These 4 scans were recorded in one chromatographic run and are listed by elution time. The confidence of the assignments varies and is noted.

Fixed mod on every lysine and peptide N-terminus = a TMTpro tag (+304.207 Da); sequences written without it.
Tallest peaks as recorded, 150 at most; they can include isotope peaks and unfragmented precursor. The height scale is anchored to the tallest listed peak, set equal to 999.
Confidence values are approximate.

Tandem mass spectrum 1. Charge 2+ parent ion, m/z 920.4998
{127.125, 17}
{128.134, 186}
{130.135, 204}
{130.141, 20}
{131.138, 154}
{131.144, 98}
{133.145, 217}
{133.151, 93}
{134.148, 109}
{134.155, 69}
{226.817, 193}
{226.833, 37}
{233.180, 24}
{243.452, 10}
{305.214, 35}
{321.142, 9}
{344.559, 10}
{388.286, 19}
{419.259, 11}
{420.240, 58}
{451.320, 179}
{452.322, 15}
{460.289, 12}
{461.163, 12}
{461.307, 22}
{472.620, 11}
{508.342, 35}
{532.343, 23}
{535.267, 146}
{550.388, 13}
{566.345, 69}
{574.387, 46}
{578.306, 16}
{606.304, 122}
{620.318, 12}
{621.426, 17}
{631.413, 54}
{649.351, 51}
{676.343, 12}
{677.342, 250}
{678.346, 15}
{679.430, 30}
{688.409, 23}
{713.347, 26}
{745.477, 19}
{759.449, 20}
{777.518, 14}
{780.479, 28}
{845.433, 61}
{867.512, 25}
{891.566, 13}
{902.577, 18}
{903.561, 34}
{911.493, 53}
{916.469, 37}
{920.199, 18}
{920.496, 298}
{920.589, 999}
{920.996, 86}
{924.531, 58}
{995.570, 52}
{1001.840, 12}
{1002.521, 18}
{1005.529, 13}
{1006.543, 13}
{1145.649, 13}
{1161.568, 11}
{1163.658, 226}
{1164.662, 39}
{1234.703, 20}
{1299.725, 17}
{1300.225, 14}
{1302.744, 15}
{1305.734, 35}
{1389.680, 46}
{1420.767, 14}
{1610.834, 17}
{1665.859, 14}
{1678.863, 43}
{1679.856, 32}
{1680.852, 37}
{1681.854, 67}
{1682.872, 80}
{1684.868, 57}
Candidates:
- DDAAPAAGSTLDK, probability 0.99
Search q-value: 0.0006 | Stretches of unproven order: P5-A6
Ion assignments: 451.320 -> y1 | 566.345 -> y2 | 679.430 -> y3 | 780.479 -> y4 | 867.512 -> y5 | 924.531 -> y6 | 995.570 -> y7 | 1163.658 -> y9 | 1234.703 -> y10 | 1305.734 -> y11 | 1420.767 -> y12 | 420.240 -> b1 | 535.267 -> b2 | 606.304 -> b3 | 677.342 -> b4 | 845.433 -> b6 | 916.469 -> b7 | 1161.568 -> b10 | 1389.680 -> b12 | 1145.649 -> y9-18 | 578.306 -> a3 | 649.351 -> a4 | 911.493 -> parent-18^2 | 920.496 -> parent^2 | 305.214 -> intact tag | 127.125 -> reporter | 128.134 -> reporter | 130.135 -> reporter | 130.141 -> reporter | 131.138 -> reporter | 131.144 -> reporter | 133.145 -> reporter | 133.151 -> reporter | 134.148 -> reporter | 134.155 -> reporter | 452.322 -> y1 iso1 | 678.346 -> b4 iso1 | 920.996 -> parent^2 iso1 | 1164.662 -> y9 iso1

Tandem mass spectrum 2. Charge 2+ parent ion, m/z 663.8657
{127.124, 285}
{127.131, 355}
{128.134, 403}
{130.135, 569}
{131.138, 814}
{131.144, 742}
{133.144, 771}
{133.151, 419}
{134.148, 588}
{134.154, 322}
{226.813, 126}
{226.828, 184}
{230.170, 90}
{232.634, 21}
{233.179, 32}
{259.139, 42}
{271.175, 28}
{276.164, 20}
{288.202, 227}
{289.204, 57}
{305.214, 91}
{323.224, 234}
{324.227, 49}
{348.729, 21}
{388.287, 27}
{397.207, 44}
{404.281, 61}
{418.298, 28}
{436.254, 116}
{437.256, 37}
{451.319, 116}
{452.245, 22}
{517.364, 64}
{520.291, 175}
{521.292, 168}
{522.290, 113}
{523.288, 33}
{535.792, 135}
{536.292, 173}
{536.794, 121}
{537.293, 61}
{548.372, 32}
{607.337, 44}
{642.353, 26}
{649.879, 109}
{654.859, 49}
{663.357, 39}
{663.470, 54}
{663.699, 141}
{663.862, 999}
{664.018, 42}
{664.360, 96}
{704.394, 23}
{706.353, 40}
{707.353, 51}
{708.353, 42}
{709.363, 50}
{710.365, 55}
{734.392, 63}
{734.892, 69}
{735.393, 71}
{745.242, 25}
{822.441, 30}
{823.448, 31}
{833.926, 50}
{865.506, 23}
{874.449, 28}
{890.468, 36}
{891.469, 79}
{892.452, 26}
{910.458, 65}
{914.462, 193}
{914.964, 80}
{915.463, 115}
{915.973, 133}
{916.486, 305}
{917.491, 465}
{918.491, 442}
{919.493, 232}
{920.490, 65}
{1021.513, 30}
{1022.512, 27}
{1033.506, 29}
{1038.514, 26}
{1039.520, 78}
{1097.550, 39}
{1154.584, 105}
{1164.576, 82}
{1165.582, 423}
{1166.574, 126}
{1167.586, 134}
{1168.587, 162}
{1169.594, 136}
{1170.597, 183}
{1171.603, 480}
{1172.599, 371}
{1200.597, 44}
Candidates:
- MWSISEIR isolated at M+1, probability 0.75
Ion assignments: 288.202 -> y2 | 704.394 -> y6 | 890.468 -> y7 | 436.254 -> b1 | 709.363 -> b3 | 822.441 -> b4 | 1038.514 -> b6 | 271.175 -> y2-17 | 891.469 -> b5-18 | 654.859 -> parent-17^2 | 663.357 -> parent^2 | 305.214 -> intact tag | 127.124 -> reporter | 127.131 -> reporter | 128.134 -> reporter | 130.135 -> reporter | 131.138 -> reporter | 131.144 -> reporter | 133.144 -> reporter | 133.151 -> reporter | 134.148 -> reporter | 134.154 -> reporter | 289.204 -> y2 iso1 | 437.256 -> b1 iso1 | 663.862 -> parent^2 iso1 | 664.360 -> parent^2 iso2 | 710.365 -> b3 iso1 | 823.448 -> b4 iso1 | 1039.520 -> b6 iso1

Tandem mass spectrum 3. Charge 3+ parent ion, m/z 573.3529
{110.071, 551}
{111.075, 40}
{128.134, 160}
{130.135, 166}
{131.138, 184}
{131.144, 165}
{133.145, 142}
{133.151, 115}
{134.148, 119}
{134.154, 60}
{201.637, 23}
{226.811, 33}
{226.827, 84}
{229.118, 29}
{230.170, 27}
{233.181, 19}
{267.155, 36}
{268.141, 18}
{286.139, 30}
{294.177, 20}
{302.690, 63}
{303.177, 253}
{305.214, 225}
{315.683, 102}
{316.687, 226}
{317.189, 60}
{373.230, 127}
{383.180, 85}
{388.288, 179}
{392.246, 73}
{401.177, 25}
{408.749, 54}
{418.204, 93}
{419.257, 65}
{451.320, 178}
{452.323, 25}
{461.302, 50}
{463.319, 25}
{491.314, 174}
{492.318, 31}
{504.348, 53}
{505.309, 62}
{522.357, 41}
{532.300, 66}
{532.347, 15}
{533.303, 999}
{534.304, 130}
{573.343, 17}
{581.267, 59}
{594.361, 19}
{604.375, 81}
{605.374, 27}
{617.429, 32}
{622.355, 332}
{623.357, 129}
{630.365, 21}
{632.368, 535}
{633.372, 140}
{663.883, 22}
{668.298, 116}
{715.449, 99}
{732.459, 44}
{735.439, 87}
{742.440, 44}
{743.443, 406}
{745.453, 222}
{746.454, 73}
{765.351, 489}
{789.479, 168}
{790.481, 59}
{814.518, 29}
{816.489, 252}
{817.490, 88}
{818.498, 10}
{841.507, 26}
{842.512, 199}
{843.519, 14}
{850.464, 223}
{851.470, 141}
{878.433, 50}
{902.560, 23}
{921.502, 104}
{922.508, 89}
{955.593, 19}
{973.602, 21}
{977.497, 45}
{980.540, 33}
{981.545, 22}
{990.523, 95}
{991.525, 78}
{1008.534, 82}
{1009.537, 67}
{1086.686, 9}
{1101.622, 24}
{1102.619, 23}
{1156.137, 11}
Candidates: no peptide assigned

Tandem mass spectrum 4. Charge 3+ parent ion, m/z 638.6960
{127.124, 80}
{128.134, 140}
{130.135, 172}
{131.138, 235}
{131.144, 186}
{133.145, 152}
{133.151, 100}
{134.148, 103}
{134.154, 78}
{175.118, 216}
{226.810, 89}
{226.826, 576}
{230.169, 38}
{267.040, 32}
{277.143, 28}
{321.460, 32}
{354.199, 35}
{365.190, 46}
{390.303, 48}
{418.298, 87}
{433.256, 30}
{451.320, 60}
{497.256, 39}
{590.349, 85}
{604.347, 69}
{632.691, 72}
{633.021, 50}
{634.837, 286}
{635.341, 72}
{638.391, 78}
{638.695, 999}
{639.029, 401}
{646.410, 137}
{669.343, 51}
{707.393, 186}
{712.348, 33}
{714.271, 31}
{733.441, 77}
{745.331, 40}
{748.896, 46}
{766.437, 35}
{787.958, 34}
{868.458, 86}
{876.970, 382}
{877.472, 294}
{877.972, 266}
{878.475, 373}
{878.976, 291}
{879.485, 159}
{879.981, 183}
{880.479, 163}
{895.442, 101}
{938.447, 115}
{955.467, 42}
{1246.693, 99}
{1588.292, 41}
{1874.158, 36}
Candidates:
- LIDSIIPEPLGGAHR with a sodium ion in place of a proton (+21.982 Da); the site is not settled, probability 0.90
Ion assignments: 175.118 -> y1 | 497.256 -> y5 | 707.393 -> y7 | 354.199 -> y7^2 | 955.467 -> y9 | 634.837 -> y12^2 | 748.896 -> y14^2 | 418.298 -> b1 | 646.410 -> b3 | 733.441 -> b4 | 938.447 -> y9-17 | 390.303 -> a1 | 632.691 -> parent-18^3 | 638.695 -> parent^3 | 127.124 -> reporter | 128.134 -> reporter | 130.135 -> reporter | 131.138 -> reporter | 131.144 -> reporter | 133.145 -> reporter | 133.151 -> reporter | 134.148 -> reporter | 134.154 -> reporter | 633.021 -> parent-18^3 iso1 | 635.341 -> y12^2 iso1 | 639.029 -> parent^3 iso1

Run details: Proteins were subjected to digestion with trypsin. Run on Orbitrap Fusion Lumos.